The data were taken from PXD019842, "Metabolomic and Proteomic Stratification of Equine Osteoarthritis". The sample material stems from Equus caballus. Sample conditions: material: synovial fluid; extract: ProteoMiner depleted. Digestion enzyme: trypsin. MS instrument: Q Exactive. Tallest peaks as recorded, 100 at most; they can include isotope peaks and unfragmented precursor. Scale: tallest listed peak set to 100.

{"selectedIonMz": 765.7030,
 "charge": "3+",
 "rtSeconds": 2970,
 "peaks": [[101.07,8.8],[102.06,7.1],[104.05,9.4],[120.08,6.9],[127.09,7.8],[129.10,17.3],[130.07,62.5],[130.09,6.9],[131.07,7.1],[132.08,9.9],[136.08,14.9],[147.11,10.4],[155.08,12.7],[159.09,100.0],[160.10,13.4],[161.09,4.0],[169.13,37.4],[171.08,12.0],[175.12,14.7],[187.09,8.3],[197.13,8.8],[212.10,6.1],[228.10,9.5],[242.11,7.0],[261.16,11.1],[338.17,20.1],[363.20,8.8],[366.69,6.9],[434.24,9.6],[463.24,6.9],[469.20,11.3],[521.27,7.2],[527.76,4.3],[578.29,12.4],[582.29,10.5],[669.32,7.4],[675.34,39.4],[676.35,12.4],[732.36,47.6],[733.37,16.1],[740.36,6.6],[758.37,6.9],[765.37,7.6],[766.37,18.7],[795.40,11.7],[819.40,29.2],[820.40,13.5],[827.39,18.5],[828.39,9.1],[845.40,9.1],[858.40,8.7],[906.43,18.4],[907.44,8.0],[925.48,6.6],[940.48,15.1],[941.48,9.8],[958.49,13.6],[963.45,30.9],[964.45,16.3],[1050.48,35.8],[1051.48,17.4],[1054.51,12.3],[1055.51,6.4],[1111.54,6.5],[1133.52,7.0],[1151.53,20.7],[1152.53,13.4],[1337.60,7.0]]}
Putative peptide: PGSSGTLSASIWTSGSSGPGSASTR, probability 99%
Precursor error: +4.2 ppm | Share of listed intensity explained: 66% | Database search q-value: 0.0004 | Order not fixed by the main ion series: P1-G2, S4-A9, S23-T24
Fragment assignments:
127.09 → a2+
155.08 → b2+
159.09 → imm(W)
160.10 → imm(W) isotope
175.12 → y1+
212.10 → int. GPG
242.11 → b3+
338.17 → y7++
363.20 → y3+
366.69 → y8++
434.24 → y4+
469.20 → b6-H2O+
521.27 → y5+
578.29 → y6+
582.29 → b7-H2O+
675.34 → y7+
676.35 → y7+ isotope
732.36 → y8+
733.37 → y8+ isotope
740.36 → b9-H2O+
758.37 → b9+
819.40 → y9+
820.40 → y9+ isotope
827.39 → b10-H2O+
828.39 → b10-H2O+ isotope
845.40 → b10+
906.43 → y10+
907.44 → y10+ isotope
940.48 → b11-H2O+
941.48 → b11-H2O+ isotope
958.49 → b11+
963.45 → y11+
964.45 → y11+ isotope
1050.48 → y12+
1051.48 → y12+ isotope
1133.52 → y13-H2O+
1151.53 → y13+
1152.53 → y13+ isotope
1337.60 → y14+